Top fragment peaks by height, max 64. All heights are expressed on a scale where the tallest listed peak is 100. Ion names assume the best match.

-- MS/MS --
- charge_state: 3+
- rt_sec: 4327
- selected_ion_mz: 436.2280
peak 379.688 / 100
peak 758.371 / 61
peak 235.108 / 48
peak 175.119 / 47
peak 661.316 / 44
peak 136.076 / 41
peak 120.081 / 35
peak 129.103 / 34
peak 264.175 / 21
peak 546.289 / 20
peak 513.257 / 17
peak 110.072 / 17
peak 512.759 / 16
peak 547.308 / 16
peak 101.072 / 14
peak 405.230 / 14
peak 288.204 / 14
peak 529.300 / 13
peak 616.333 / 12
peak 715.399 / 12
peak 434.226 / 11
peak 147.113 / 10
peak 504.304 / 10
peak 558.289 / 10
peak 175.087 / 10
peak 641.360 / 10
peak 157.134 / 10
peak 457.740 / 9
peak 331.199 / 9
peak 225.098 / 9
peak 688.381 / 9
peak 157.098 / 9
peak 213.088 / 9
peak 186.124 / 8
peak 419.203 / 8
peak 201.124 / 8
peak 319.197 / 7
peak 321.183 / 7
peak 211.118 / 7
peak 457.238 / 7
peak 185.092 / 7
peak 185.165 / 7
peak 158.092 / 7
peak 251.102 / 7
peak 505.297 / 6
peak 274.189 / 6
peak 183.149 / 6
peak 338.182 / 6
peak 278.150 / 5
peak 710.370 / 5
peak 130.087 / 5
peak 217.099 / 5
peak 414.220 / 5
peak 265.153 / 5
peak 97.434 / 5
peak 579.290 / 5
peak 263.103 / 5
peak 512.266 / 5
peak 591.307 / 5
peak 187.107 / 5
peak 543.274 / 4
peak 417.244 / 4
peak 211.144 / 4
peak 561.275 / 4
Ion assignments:
| m/z | ion |
|---|---|
| 110.072 | imm H |
| 129.103 | y1-H2O |
| 130.087 | y1-NH3 |
| 136.076 | imm Y |
| 147.113 | y1 |
| 201.124 | y2-NH3 |
| 225.098 | b2 |
| 265.153 | y5-H2O^2 |
| 319.197 | y3 |
| 338.182 | b3 |
| 434.226 | y4 |
| 529.300 | y5-H2O |
| 547.308 | y5 |
| 579.290 | b6-H2O |
| 710.370 | y6 |
Proposed sequence: SHLGTTYLDTAK
P(correct): 99%
Modifications: none; Calculated mass: 1305.6565 Da; Explained intensity: 21%; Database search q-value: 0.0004; Source protein: Integrator complex subunit 6 (Ints6, Q6PCM2); Organism: Mus musculus; Observed mass: 1305.662 Da; Residues the ladder does not order: S1-H2, G4-T6, T10-A11

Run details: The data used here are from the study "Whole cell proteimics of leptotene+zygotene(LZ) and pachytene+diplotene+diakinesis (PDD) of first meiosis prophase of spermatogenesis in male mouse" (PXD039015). The sample comes from Mus musculus. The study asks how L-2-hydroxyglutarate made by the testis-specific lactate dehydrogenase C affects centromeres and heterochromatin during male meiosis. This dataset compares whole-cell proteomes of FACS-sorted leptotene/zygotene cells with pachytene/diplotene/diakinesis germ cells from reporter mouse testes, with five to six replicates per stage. The digest was prepared with trypsin. Spectra were recorded on Q Exactive Plus using HCD fragmentation.